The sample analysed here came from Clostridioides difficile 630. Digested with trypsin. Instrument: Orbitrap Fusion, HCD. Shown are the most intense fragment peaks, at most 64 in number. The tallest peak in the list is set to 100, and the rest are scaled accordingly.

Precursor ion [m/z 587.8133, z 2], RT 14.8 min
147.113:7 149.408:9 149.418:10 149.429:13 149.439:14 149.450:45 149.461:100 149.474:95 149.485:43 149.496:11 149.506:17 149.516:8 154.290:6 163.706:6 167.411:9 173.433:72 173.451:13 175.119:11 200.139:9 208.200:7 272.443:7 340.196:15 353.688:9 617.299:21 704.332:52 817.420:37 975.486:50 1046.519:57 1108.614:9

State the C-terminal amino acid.
The residue is arginine (R).

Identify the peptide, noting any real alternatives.
- KAGTLSGGEAQR | 0.99

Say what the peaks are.
y1 175.12, b2 200.14, b4-H2O 340.20, y6 617.30, y7 704.33, y8 817.42, y10 975.49, y11 1046.52

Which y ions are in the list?
y1, y6, y7, y8, y10 and y11.

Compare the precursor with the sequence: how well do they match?
With a calculated m/z of 587.8124, the error comes to +1.6 ppm.